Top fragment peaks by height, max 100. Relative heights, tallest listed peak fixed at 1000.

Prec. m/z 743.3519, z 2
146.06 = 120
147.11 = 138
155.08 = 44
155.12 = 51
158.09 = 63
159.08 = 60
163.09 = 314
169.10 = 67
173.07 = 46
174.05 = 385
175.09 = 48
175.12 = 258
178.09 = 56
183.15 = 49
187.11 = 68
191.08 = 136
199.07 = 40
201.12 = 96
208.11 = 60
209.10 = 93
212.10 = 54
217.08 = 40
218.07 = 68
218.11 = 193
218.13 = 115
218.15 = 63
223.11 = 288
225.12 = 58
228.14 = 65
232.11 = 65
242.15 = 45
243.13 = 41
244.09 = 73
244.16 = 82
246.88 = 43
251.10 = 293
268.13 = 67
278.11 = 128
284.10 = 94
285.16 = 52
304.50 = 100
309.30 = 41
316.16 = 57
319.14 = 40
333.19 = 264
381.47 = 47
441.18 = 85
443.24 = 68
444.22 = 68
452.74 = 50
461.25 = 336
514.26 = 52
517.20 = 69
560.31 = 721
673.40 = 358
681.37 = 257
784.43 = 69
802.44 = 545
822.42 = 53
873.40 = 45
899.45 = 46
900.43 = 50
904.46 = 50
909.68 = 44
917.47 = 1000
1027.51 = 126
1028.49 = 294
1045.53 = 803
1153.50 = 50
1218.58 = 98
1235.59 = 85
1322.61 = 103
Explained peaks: 175.12 y1 +R; 333.19 y3 +GT; 461.25 y4 +Q; 560.31 y5 +V; 673.40 y6 +I; 802.44 y7 +E; 917.47 y8 +D; 1045.53 y9 +Q; 1235.59 y10 +W[Trp->Kynurenin]; 1322.61 y11 +S; 251.10 b2 +YS; 441.18 b3 +W[Trp->Kynurenin]; 1153.50 b9; 158.09 y1-NH3; 316.16 y3-NH3; 443.24 y4-H2O; 444.22 y4-NH3; 784.43 y7-H2O; 899.45 y8-H2O; 900.43 y8-NH3; 1027.51 y9-H2O; 1028.49 y9-NH3; 514.26 y9-H2O++; 1218.58 y10-NH3; 223.11 a2; 159.08 internal GT; 225.12 internal EI-H2O; 228.14 internal VQ; 243.13 internal EI; 244.09 internal QD; 278.11 internal SW[Trp->Kynurenin]; 285.16 internal VQG; 319.14 internal W[Trp->Kynurenin]Q
Candidate: YSW[Trp->Kynurenin]QDEIVQGTR
Estimated probability: 90%
Runners-up: none
Formula: C64H96N18O23 | Theoretical neutral mass: 1484.6896 Da | Error: -0.2 ppm | Intensity explained: 66% | Bond coverage: 10 of 11 | Source protein: Synemin (SYNM, O15061) | Position in protein: 863-874 | Species: Homo sapiens

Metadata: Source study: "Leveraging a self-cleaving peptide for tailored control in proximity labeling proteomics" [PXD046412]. This sample is of Homo sapiens origin. Conditions of this sample: material: cells; extract: streptavidin pull-down of biotinylated proteins. For digestion, trypsin was used. Acquired on Q Exactive HF. Fragment m/z values are singly charged equivalents where a charge could be assigned, and as recorded otherwise.